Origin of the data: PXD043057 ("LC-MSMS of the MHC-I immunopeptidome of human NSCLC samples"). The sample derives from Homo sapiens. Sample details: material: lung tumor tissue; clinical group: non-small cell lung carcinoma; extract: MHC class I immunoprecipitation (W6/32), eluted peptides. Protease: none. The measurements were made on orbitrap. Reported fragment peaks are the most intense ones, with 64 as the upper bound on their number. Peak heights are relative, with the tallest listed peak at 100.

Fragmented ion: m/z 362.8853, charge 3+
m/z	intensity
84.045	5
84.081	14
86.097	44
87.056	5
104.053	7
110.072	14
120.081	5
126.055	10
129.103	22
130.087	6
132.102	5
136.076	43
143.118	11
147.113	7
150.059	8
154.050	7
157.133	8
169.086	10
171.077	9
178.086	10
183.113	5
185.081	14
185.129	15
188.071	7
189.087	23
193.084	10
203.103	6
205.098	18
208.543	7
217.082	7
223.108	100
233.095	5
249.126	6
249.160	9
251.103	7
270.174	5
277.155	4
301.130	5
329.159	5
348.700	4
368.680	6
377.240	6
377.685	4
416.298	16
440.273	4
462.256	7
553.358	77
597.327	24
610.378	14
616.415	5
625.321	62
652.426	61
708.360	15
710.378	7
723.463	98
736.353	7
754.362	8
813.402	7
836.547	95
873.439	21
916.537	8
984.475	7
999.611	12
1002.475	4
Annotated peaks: 84.081 immonium K-NH3, 86.097 immonium L/I, 110.072 immonium H, 132.102 y1, 136.076 immonium Y, 157.133 internal LA-CO, 185.129 internal LA, 223.108 a2, 233.095 b2-H2O, 249.160 internal YL-CO, 251.103 b2, 277.155 internal YL, 416.298 y3, 553.358 y4, 652.426 y5, 723.463 y6, 836.547 y7, 999.611 y8
Call: SYLAVHKRI [99%]
Formula: C50H83N15O12; Explained intensity: 58%; Backbone bonds with an ion: 7 of 8; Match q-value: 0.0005; Order taken from the database: K7-R8